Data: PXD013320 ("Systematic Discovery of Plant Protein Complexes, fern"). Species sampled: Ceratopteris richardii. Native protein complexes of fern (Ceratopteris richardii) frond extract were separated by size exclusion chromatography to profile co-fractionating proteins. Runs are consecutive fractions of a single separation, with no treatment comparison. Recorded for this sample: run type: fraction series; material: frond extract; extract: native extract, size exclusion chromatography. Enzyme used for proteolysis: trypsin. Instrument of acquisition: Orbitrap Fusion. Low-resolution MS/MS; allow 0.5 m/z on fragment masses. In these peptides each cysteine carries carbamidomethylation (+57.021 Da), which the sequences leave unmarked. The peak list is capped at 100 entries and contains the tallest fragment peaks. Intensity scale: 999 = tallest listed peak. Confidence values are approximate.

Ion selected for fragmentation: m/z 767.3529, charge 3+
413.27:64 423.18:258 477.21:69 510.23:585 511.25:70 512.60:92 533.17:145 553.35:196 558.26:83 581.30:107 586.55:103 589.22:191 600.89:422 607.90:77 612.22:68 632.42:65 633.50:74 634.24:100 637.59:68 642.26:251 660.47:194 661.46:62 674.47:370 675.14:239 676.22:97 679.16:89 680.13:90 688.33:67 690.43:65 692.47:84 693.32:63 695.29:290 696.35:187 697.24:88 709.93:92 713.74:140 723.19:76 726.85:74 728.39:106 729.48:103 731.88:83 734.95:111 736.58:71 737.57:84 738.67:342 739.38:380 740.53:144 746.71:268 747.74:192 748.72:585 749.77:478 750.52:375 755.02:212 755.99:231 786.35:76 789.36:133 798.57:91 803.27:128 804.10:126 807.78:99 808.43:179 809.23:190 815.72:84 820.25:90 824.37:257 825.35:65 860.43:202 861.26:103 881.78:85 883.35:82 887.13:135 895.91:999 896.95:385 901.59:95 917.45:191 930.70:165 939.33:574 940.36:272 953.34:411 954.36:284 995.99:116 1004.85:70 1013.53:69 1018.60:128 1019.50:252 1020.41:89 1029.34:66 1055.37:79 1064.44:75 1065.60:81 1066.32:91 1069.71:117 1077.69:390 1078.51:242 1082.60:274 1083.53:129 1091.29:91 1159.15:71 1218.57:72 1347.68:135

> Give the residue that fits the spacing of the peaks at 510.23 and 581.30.
Measured gap 71.07 versus residue mass 71.04: a match to alanine (A).

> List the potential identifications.
KEEYEEPISLEEENASFEK [0.99]

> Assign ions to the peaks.
  423.18 y3
  477.21 y8 2+
  510.23 y4
  511.25 y4 iso1
  553.35 b9 2+
  581.30 y5
  600.89 b10-H2O 2+
  642.26 y11 2+
  674.47 b11 2+
  695.29 y6
  738.67 b12 2+
  803.27 b13 2+
  824.37 y7
  825.35 y7 iso1
  860.43 b14 2+
  895.91 b15 2+
  939.33 b16 2+
  953.34 y8
  954.36 y8 iso1
  1064.44 y9-H2O
  1077.69 b18 2+
  1218.57 b10
  1347.68 b11

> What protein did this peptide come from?
Uncharacterized protein (KP509_34G055000, A0A8T2QK62), residues 8824 to 8842.

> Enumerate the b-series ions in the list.
b9, b10, b11, b12, b13, b14, b15, b16 and b18.